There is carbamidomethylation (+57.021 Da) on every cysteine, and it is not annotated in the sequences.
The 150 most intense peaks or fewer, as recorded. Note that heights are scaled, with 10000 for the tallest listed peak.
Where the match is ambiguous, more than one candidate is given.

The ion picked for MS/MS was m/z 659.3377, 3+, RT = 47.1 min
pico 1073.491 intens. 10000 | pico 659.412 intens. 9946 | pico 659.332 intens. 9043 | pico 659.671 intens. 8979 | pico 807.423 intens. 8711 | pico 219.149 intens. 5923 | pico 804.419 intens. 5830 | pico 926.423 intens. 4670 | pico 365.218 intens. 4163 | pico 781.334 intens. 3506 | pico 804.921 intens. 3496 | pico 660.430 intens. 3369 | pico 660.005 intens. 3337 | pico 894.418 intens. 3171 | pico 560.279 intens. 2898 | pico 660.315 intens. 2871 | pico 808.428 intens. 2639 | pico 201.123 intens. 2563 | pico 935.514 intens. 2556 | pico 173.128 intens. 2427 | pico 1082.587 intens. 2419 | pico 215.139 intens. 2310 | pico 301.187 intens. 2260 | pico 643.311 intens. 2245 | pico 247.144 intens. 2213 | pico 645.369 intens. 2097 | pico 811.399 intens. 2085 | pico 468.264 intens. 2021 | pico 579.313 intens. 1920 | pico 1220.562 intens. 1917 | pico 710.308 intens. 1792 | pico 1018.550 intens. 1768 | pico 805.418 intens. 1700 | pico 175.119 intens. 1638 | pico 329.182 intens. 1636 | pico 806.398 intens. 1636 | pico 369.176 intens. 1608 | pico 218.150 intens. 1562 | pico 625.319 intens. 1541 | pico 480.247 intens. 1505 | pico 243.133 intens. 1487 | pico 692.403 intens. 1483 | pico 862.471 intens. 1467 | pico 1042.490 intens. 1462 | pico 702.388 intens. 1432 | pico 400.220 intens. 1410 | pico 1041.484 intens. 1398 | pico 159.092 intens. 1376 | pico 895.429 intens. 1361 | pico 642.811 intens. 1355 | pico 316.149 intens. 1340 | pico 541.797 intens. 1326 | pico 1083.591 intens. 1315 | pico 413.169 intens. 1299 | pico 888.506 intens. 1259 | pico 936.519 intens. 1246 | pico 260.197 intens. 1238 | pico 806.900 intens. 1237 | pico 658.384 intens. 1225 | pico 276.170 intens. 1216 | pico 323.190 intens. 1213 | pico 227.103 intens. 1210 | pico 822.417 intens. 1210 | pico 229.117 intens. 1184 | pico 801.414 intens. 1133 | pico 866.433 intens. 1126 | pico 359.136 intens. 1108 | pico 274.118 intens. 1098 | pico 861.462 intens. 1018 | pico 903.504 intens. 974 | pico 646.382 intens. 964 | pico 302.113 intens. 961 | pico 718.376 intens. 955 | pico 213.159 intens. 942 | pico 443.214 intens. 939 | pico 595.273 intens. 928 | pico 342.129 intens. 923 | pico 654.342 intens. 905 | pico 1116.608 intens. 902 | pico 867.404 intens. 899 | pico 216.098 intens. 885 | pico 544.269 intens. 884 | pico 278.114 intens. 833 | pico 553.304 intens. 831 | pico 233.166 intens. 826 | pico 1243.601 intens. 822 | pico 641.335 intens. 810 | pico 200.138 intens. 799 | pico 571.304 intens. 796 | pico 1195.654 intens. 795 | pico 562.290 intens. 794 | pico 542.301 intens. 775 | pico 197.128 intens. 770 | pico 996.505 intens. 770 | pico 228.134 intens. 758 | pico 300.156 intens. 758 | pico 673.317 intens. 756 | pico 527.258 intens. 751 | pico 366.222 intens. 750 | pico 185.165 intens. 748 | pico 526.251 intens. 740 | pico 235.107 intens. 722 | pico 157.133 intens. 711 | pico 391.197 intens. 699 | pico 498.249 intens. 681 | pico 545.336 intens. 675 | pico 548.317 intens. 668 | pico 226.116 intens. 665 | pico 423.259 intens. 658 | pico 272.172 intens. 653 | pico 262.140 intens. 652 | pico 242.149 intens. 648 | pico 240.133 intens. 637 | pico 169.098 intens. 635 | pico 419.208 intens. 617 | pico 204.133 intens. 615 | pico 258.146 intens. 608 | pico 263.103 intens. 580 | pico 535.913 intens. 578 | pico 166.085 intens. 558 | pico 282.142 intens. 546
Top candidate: (pyro)-QEKPEDALFKDLVDFAK
Reliability: high
Chemical formula: C91H138N20O29 | Monoisotopic mass: 1974.9939 Da | Mass error: -1.3 ppm | Neutral mass: 1974.991 Da | Order not fixed by the main ion series: Q1-K3, P4-E5, D6-A7, A16-K17
Annotated peaks:
200.138: y2-H2O+
201.123: y2-NH3+
218.150: y2+
300.156: int(DAL)
342.129: int(PED)
365.218: y3+
366.222: y3+ M+1
369.176: b3+
391.197: int(FKD)
413.169: int(PEDA)
443.214: int(DLVD)
468.264: y8++
480.247: y4+
526.251: int(PEDAL)
541.797: y9++
542.301: y9++ M+1
562.290: y5-NH3+
579.313: y5+
595.273: b5+
642.811: b11++
673.317: int(PEDALF)
692.403: y6+
781.334: b7+
804.419: y14++
804.921: y14++ M+1
805.418: y14++ M+2
806.398: b14++
806.900: b14++ M+1
807.423: y7+
808.428: y7+ M+1
894.418: b8+
895.429: b8+ M+1
935.514: y8+
936.519: y8+ M+1
1041.484: b9+
1042.490: b9+ M+1
1082.587: y9+
1083.591: y9+ M+1

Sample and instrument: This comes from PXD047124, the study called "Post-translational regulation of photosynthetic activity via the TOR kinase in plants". Sample: Nicotiana benthamiana. The sample: material: leaf; treatment: biotin labelling; extract: streptavidin enrichment of biotinylated proteins. Digestion enzyme: trypsin. Peptides were fragmented with HCD and the spectra were recorded on Q Exactive.